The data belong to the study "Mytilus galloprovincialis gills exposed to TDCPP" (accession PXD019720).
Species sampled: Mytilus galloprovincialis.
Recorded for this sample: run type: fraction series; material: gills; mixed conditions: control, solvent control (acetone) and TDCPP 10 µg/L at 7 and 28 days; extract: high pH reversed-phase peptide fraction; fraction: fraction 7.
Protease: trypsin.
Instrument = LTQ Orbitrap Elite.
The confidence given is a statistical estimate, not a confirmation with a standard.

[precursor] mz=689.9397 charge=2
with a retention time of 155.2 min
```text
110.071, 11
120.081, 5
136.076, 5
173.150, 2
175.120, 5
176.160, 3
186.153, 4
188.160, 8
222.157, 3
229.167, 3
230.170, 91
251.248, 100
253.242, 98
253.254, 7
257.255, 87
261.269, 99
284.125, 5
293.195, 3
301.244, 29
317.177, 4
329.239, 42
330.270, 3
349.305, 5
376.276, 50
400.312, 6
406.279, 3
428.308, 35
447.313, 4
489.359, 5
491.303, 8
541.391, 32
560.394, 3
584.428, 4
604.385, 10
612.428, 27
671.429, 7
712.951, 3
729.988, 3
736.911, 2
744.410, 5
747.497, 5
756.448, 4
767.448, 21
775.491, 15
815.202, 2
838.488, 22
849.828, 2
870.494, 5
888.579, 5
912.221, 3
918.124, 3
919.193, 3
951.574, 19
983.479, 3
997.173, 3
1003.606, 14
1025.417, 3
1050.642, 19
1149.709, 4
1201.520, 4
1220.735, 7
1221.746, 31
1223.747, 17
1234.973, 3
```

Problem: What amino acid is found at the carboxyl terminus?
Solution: Lysine (K)

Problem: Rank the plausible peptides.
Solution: (tmt)-VVLAYLDK(tmt)
ID confidence: 99%

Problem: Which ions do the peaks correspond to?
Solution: 230.170 (intact tag); 376.276 (y1); 329.239 (b1); 428.308 (b2); 541.391 (b3); 301.244 (a1); 612.428 (b4); 838.488 (y5); 767.448 (y4); 951.574 (y6); 1050.642 (y7); 775.491 (b5); 1003.606 (b7); 604.385 (y3); 491.303 (y2); 400.312 (a2); 136.076 (imm. Y); 747.497 (a5); 888.579 (b6)